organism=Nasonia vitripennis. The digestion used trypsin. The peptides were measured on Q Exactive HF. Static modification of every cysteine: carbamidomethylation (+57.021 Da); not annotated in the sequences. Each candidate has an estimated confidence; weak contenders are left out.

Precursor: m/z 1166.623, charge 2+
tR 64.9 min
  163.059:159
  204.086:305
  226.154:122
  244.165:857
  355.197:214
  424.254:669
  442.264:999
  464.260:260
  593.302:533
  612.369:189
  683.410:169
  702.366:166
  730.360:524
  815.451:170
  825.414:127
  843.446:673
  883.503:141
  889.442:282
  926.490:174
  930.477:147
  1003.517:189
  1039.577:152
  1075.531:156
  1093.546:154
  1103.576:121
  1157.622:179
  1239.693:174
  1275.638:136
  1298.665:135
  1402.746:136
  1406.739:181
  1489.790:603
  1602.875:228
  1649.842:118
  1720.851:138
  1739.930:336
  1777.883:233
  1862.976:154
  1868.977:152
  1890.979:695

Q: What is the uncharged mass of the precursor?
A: 2331.231 Da = 2 × (m/z − 1.00728).

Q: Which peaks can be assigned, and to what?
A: y2-H2O (226.154); y2 (244.165); y4-H2O (424.254); y4 (442.264); b4 (464.260); b5 (593.302); y6 (612.369); y7 (683.410); a6 (702.366); b6 (730.360); a7 (815.451); b14²⁺ (825.414); b7 (843.446); b16²⁺ (889.442); y9 (926.490); b8 (930.477); y18²⁺ (1003.517); y10 (1039.577); b9-H2O (1075.531); b9 (1093.546); precursor-H2O²⁺ (1157.622); y12 (1239.693); b11-H2O (1275.638); y13 (1402.746); b12 (1406.739); y14 (1489.790); y15 (1602.875); b14 (1649.842); b15 (1720.851); y16 (1739.930); b16 (1777.883); a17 (1862.976); y17 (1868.977); b17 (1890.979)

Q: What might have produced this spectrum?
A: LNVHEHISYSILNEAGIPTPK
Reliability: 99%
Alternative assignments: none in contention